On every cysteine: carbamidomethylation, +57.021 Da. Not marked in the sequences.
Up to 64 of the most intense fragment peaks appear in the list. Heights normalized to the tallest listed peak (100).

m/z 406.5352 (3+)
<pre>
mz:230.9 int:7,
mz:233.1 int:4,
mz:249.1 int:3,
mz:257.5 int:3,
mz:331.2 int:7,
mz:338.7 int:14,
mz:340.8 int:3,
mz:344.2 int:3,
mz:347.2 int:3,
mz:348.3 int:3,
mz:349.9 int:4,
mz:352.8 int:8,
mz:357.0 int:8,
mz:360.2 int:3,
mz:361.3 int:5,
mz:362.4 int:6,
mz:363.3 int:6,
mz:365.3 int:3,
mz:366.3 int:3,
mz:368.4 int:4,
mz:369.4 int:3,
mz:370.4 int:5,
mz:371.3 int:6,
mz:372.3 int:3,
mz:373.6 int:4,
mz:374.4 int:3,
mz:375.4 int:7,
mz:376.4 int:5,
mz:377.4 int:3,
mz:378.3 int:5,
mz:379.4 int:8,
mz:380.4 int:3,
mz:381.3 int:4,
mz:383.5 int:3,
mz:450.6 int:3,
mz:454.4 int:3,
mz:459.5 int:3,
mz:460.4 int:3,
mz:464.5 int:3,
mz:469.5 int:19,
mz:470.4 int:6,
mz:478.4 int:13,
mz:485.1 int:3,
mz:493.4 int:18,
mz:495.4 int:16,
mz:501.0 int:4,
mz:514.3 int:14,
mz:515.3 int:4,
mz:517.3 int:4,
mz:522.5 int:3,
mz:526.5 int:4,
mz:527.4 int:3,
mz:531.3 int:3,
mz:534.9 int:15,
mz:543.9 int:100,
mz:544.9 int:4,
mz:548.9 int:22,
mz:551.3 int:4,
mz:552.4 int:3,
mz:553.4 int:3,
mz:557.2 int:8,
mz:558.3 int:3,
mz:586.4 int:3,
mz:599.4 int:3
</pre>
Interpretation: MTRPAFGGHLM
Probability correct: 99%
Mods: none; Chemical formula: C53H84N16O13S2; Calculated mass: 1216.5845 Da; Error: -0.6 ppm; Matched intensity: 41%; Cleavages seen: 4 of 10; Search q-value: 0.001
Ion assignments: 233.1 b2, 469.5 b9-H2O^2, 478.4 b9^2, 493.4 y9^2, 514.3 y5, 515.3 y5 13C, 534.9 b10^2 or y10-H2O^2, 543.9 y10^2

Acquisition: For digestion, trypsin was used. Mass spectrometer LTQ Orbitrap Elite, fragmentation CID. Expect fragment mass errors of up to 0.5 m/z.